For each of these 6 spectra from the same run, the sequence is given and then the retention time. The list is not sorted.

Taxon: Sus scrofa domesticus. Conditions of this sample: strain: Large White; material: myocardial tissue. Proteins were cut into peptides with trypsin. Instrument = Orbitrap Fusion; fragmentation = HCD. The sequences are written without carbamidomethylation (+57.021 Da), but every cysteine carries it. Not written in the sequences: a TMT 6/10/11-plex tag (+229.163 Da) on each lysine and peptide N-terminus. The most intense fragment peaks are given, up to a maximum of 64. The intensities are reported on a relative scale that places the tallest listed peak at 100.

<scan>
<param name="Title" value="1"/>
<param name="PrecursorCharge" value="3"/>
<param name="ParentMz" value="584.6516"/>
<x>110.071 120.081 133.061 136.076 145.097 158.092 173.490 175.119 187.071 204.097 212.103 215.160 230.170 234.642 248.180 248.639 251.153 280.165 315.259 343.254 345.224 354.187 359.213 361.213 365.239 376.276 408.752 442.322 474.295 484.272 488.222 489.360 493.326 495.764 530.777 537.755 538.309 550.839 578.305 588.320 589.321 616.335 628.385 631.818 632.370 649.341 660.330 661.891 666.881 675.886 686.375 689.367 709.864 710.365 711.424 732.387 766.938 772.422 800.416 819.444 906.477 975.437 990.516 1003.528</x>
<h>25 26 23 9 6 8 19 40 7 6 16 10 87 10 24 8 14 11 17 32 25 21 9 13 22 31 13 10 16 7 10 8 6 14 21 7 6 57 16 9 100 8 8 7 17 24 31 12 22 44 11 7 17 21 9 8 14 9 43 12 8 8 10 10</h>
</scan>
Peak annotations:
ion	m/z
cleaved tag	230.170
y1	175.119
F immonium	120.081
y6	649.341
y5	578.305
b2 2+	251.153
b7 2+	495.764
y8	819.444
y10	1003.528
b7	990.516
b4-NH3	732.387
b10 2+	616.335
y9	906.477
y1-NH3	158.092
b2-NH3	484.272
Peptide matches:
- RDFTPSGIAGAFQR, 0.99
RT (min): 88.3

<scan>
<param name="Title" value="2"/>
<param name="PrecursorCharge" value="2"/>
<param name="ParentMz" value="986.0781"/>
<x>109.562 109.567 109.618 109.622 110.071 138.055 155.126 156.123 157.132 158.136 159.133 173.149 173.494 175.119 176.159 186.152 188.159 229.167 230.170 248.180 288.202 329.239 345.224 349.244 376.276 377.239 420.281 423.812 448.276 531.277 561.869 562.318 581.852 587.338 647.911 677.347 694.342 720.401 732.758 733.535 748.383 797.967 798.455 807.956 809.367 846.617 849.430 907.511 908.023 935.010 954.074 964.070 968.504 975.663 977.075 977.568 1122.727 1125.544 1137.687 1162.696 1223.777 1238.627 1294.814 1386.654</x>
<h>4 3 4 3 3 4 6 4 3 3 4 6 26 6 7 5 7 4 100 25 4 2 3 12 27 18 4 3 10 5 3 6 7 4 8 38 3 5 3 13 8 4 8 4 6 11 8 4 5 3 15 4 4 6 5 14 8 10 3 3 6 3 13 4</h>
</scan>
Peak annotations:
ion	m/z
cleaved tag	230.170
b4	677.347
y1	376.276
b1	377.239
precursor-NH3 2+	977.568
y7	1294.814
y2	733.535
a1	349.244
y3	846.617
b2	448.276
b8	1125.544
y7 2+	647.911
b6	849.430
y5	1122.727
b5	748.383
y4	975.663
b3	562.318
y6	1223.777
precursor-H2O 2+	977.075
a2	420.281
y10 2+	797.967
y5 2+	561.869
b9	1238.627
Peptide matches:
- FANDATFEIKK, 0.99
RT (min): 104.7

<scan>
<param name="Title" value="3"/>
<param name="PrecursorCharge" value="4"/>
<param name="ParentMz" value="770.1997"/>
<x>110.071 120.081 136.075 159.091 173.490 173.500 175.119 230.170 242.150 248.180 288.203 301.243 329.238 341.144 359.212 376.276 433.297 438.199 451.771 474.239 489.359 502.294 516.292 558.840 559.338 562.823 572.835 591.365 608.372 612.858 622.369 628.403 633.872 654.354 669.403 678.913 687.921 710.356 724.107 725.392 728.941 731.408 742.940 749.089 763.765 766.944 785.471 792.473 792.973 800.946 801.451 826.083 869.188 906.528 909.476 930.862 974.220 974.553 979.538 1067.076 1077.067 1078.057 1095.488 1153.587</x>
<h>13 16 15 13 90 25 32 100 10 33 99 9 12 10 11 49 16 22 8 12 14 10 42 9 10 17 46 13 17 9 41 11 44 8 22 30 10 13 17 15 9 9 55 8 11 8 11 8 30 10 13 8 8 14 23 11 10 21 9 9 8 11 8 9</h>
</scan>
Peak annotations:
ion	m/z
cleaved tag	230.170
y2	288.203
b9 2+	742.940
b6 2+	572.835
y9 2+	633.872
b5 2+	516.292
b7 2+	622.369
y1	175.119
b8 2+	678.913
y8	909.476
PPQD internal	438.199
y6	725.392
b12 2+	906.528
b2	474.239
b1	359.212
b19 3+	930.862
PQD internal	341.144
b4 2+	451.771
b10 2+	792.473
Peptide matches:
- EDKAELVLQVIDKPSPPQDIR, 0.99
RT (min): 170.7

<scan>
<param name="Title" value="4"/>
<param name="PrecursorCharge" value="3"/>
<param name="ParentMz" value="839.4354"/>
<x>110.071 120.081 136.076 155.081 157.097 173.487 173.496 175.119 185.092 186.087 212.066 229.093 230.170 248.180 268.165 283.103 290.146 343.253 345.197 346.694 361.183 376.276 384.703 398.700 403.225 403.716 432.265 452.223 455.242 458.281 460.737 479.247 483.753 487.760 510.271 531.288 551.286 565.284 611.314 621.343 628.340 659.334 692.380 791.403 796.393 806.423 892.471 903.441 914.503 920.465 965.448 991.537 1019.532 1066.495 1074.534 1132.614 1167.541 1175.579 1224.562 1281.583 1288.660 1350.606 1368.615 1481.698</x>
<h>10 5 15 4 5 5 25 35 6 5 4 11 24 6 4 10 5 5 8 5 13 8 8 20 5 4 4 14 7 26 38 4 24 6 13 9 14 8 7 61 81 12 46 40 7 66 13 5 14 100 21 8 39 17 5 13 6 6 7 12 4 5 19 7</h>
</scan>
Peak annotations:
ion	m/z
y1	175.119
b6 2+	483.753
cleaved tag	230.170
b4 2+	398.700
Y immonium	136.076
y9	914.503
b3	659.334
H immonium	110.071
b7 2+	565.284
b4	796.393
b5 2+	455.242
y11	1175.579
y10	1074.534
y12	1288.660
Peptide matches:
- WNEHLGYVLTCPSNLGTGLR, 0.99
RT (min): 154.1

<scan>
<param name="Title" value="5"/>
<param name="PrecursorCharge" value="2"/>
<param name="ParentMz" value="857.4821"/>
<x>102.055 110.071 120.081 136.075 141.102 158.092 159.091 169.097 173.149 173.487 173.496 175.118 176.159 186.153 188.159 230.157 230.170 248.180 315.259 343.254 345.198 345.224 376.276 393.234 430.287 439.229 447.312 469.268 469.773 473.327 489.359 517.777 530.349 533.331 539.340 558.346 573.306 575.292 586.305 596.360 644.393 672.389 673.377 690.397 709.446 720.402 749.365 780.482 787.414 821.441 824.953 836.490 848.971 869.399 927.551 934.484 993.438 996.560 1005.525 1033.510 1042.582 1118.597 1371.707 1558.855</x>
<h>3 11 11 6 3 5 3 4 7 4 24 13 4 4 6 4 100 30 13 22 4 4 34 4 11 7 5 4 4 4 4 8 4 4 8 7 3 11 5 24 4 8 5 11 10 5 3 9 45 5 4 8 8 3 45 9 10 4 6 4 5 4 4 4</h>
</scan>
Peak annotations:
ion	m/z
cleaved tag	230.170
y6	927.551
b5	787.414
y1	376.276
y3	596.360
b1	343.254
a1	315.259
b2	430.287
F immonium	120.081
y4	709.446
b6	934.484
y5	780.482
precursor-NH3 2+	848.971
b4	672.389
y2	539.340
b3	558.346
b7	1005.525
Y immonium	136.075
y7	1042.582
a4	644.393
b8	1118.597
y10	1371.707
a3	530.349
Peptide matches:
- LSQNN[Deamidated]FALGYK, 0.99
RT (min): 133.9

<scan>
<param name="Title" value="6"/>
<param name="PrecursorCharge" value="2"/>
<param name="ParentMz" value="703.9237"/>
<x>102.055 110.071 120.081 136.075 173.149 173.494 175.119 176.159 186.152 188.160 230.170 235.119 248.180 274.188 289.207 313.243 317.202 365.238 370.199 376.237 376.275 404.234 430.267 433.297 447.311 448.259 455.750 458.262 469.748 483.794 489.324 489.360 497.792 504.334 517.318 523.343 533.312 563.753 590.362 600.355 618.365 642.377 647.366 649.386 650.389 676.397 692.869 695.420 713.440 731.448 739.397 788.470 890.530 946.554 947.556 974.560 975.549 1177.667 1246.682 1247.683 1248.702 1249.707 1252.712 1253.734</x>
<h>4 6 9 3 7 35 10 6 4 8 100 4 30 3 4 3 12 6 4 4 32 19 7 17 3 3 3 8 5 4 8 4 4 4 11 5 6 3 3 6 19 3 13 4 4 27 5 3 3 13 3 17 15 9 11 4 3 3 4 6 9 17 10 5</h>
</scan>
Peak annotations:
ion	m/z
cleaved tag	230.170
y1	376.275
y4	676.397
b4	618.365
b2	404.234
b6	788.470
y2	433.297
y6	890.530
b5	731.448
b1	317.202
b3	517.318
a3	489.324
b4-H2O	600.355
a1	289.207
a2	376.237
b5-H2O	713.440
Peptide matches:
- SSITLGWGK, 0.99
RT (min): 114.6